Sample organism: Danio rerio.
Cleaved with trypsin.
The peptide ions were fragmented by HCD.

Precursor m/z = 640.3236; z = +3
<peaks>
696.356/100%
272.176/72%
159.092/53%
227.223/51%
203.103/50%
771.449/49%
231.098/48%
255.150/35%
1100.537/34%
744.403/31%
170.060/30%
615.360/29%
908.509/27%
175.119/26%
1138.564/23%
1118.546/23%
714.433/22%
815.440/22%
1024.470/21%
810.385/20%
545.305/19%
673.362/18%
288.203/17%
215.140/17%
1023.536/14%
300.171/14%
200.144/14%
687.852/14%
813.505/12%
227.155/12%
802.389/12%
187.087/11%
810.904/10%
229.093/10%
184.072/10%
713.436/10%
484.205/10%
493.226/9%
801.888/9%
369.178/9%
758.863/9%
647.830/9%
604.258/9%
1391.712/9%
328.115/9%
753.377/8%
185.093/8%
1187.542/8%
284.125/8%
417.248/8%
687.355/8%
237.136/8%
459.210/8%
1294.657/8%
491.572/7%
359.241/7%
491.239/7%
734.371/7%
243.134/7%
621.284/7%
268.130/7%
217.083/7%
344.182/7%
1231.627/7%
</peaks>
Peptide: WINNPGVDDHGVGQAAIR (99%)
Protein match: Vinculin (vcla, B3DI32); Position in protein: 504-521; Organism: Danio rerio
Peak labels: 159.092 -> Imm-W, 175.119 -> y_1, 229.093 -> int NN, 272.176 -> a_2, 288.203 -> y_2, 300.171 -> b_2, 359.241 -> y_3, 369.178 -> int PGVD, 484.205 -> int PGVDD, 615.360 -> y_6, 647.830 -> y_13^2, 687.355 -> y_14-H2O^2, 696.356 -> y_14^2, 714.433 -> y_7, 753.377 -> y_15^2, 771.449 -> y_8, 801.888 -> y_16-NH3^2, 802.389 -> y_16-NH3^2+i, 908.509 -> y_9, 1023.536 -> y_10, 1138.564 -> y_11, 1294.657 -> y_13, 1391.712 -> y_14